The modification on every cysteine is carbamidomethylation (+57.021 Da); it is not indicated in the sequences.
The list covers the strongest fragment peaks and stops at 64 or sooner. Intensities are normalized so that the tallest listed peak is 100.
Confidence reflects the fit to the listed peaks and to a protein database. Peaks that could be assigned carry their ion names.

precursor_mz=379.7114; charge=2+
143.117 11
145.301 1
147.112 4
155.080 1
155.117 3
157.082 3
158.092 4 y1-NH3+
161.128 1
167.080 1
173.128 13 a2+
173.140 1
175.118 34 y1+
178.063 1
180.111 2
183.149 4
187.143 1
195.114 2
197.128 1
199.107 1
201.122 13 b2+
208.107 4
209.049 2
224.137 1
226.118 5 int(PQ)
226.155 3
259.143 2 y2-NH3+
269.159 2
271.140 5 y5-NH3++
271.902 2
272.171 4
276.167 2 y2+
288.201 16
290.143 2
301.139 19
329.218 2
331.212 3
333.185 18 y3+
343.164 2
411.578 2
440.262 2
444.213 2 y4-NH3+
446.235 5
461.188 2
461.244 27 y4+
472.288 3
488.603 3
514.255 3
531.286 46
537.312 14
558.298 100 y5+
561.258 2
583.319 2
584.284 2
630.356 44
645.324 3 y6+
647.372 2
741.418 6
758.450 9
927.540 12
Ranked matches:
  LSPQGTR (confident, 99%)
Mods: none
Molecular formula: C31H55N11O11
Cleavages seen: 6 of 6
Protein: Latent-transforming growth factor beta-binding protein 4 (LTBP4, Q8N2S1)
Protein positions: 578-584
Protein's organism: Homo sapiens
Measured neutral mass: 757.408 Da
Residues whose order the peaks leave open: none

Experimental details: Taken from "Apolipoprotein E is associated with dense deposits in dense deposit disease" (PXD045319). Biological source: Homo sapiens. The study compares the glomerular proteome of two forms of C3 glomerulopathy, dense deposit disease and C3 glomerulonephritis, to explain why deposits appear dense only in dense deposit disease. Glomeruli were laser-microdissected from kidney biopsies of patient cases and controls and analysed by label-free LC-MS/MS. The enzyme used for digestion was trypsin.